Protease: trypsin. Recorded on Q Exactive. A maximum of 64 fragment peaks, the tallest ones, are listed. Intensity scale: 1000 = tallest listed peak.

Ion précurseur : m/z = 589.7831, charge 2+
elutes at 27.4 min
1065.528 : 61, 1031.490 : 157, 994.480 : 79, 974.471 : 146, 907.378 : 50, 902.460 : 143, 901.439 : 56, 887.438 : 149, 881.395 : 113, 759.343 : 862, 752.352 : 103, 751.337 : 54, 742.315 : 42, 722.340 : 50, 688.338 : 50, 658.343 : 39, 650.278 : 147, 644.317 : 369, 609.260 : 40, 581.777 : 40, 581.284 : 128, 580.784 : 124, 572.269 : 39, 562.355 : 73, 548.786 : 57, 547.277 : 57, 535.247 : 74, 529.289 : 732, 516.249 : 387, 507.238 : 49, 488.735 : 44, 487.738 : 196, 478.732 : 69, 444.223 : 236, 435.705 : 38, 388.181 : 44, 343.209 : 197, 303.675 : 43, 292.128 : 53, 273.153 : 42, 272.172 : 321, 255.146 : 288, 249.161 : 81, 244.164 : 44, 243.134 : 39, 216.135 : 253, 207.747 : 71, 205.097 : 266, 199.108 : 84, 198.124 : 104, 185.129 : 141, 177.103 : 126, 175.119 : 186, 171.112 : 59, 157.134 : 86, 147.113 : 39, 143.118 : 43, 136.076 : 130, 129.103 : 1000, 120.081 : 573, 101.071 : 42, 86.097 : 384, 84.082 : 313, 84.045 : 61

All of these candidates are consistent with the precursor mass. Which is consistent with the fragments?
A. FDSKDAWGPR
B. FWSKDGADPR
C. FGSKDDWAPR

Result: C, FGSKDDWAPR. Count of matched b and y ions: 5 for A, 5 for B and 16 for C.

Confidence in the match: 99%
Fragment matches: 84.082 = imm(K-17), 120.081 = imm(F), 175.119 = y1, 177.103 = a2, 198.124 = int. SK-18, 205.097 = b2, 216.135 = int. SK, 255.146 = y2-17, 272.172 = y2, 292.128 = b3, 343.209 = y3, 388.181 = int. GSKD, 435.705 = y7-17^2, 444.223 = y7^2, 478.732 = y8-18^2, 487.738 = y8^2, 516.249 = y9^2, 529.289 = y4, 535.247 = b5, 580.784 = prec-18^2, 581.284 = prec-18^2 isotope, 644.317 = y5, 650.278 = b6, 742.315 = y6-17, 759.343 = y6, 887.438 = y7, 974.471 = y8, 1031.490 = y9